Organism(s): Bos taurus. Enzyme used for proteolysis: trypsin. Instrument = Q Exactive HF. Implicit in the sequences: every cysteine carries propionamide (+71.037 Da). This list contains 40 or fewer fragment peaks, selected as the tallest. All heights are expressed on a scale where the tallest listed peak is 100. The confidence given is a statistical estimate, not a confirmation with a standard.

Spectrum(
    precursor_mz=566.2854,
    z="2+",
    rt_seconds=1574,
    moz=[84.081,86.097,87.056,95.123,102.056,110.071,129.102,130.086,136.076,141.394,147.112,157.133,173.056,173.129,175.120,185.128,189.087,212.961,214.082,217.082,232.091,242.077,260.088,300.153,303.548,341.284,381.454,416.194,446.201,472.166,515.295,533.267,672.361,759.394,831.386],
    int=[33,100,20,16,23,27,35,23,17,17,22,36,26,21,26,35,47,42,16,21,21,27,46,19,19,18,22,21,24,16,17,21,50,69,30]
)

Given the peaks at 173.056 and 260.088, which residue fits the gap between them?
Observed 87.032, residue mass 87.032, matched to serine (S).

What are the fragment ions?
86.097	imm L/I
759.394	y7
672.361	y6
260.088	b3
129.102	y1-H2O
84.081	imm K-NH3
242.077	b3-H2O
173.056	b2
130.086	y1-NH3
147.112	y1
232.091	a3
87.056	imm N

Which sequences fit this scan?
1. DGSLSPVNSQK (high)

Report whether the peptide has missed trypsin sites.
It has none.

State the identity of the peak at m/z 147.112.
The peak at m/z 147.112 is assigned to y1, which represents the last residue (K), charge 1+.

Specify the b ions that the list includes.
b2 and b3.